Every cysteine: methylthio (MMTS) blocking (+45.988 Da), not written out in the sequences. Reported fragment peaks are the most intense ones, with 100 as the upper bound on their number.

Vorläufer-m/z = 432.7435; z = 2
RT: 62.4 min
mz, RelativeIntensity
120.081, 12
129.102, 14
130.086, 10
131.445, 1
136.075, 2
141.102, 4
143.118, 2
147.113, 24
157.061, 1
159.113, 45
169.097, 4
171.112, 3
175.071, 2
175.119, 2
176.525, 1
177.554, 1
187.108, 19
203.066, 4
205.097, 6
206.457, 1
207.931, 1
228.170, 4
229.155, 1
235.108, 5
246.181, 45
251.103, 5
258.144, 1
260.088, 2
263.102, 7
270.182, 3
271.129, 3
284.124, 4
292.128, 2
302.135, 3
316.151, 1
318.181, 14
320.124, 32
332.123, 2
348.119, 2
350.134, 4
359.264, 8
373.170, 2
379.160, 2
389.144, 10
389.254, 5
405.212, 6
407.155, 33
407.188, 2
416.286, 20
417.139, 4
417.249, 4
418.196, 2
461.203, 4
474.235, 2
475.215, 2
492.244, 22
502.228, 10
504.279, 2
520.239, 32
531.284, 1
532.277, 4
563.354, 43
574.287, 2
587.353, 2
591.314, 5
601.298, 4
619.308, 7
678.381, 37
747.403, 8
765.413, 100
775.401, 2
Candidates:
1) VSDFGLVK (high)
Elemental formula: C40H65N9O12
Cleavages seen: 7 of 7
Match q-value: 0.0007
Measured neutral mass: 863.472 Da
Fragment assignments: y7 765.413, a2 159.113, y2 246.181, y5 563.354, y6 678.381, internal SDFG 407.155, internal DFG 320.124, y1 147.113, y4 416.286, b2 187.108, y1-H2O 129.102, internal FGL 318.181, immonium F 120.081, y1-NH3 130.086, y7-H2O 747.403, y3 359.264, b6 619.308, internal DF 263.102, internal FG 205.097, internal DF-CO 235.108, a6 591.314, internal FGLV 417.249, y2-H2O 228.170, internal SDF 350.134, internal SD 203.066, b6-H2O 601.298, b3-H2O 284.124, b2-H2O 169.097, internal GL 171.112, b3 302.135, internal GLV 270.182, internal SD-CO 175.071, internal SDF-H2O 332.123, internal GL-CO 143.118, y2-NH3 229.155

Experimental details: The sample was prepared from Marchantia polymorpha. The digest was prepared with trypsin. Instrument: Orbitrap Exploris 480 (fragmentation by HCD).